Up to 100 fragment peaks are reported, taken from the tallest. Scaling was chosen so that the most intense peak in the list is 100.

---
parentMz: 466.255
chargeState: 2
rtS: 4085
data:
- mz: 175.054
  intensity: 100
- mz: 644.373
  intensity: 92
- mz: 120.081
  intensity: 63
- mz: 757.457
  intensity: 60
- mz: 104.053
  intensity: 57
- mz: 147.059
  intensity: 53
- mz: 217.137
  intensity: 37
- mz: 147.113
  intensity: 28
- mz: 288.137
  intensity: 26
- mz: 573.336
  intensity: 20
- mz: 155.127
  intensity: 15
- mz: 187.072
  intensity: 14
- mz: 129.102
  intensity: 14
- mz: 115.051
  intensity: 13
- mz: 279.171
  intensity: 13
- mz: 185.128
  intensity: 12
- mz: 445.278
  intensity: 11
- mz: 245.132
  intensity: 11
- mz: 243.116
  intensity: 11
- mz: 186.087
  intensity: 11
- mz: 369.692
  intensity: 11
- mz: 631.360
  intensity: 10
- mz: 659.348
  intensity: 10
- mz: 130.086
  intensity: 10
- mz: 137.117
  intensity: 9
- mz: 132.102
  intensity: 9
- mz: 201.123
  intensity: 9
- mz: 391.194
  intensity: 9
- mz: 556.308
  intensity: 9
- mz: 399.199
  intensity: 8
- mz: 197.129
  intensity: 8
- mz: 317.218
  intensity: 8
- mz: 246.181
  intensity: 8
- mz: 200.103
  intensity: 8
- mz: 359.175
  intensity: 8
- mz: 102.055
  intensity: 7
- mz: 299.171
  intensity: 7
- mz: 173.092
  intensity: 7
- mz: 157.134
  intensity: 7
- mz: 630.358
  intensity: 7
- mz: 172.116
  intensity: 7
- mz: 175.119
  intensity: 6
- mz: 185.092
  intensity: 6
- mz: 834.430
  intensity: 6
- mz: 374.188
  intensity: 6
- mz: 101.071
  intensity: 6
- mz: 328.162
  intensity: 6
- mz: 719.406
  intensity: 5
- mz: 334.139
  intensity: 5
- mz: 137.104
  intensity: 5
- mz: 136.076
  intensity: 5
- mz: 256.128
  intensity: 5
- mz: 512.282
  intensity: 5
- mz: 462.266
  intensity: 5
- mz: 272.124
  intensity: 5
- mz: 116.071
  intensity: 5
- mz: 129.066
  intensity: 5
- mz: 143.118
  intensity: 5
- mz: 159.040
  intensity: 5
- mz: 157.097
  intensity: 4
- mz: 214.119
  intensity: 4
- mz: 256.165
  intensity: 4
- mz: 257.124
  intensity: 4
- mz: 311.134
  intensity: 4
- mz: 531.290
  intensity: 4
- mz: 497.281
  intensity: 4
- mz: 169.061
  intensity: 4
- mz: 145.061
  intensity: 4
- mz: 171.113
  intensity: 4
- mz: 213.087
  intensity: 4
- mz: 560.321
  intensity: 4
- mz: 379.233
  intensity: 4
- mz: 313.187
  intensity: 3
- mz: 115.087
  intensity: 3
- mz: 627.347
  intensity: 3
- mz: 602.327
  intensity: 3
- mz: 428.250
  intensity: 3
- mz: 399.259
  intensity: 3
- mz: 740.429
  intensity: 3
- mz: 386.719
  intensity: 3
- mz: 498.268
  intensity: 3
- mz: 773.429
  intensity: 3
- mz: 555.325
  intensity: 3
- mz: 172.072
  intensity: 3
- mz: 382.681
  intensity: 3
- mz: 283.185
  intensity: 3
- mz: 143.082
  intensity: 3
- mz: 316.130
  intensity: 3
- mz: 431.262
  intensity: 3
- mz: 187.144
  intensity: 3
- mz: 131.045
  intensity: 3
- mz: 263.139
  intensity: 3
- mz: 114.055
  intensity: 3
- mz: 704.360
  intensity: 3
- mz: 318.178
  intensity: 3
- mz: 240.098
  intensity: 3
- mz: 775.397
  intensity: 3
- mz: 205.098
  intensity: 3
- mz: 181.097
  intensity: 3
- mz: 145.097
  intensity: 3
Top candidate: [Carbamyl]-MLAQQAVK
Posterior probability: 99%
Modifications: carbamylation on the N-terminus | Formula: C39H70N12O12S | Calculated mass: 930.4957 Da | Share of listed intensity explained: 55% | Neutral mass: 930.495 Da | Order taken from the database: none
Labelled peaks: 147.113 y1, 246.181 y2, 317.218 y3, 445.278 y4, 573.336 y5, 644.373 y6, 757.457 y7, 379.233 y7^2+, 175.054 b1, 288.137 b2, 359.175 b3, 129.102 y1-H2O, 130.086 y1-NH3, 428.250 y4-NH3, 556.308 y5-NH3, 627.347 y6-NH3, 740.429 y7-NH3, 147.059 a1, 143.118 internal AV-CO, 157.134 internal LA-CO, 171.113 internal AV, 185.128 internal LA, 200.103 internal AQ, 257.124 internal QQ, 299.171 internal QAV, 313.187 internal LAQ, 328.162 internal AQQ, 399.199 internal AQQA, 101.071 imm Q, 104.053 imm M

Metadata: The biological source of the sample is Homo sapiens. Conditions of this sample: material: cells; strain: 143B.TK- and its rho0 derivative (mixed); method: SILAC labelling, Q Exactive; silac mix: rho0 cells versus parental 143B.TK- cells. enzyme=trypsin. The method of fragmentation was HCD.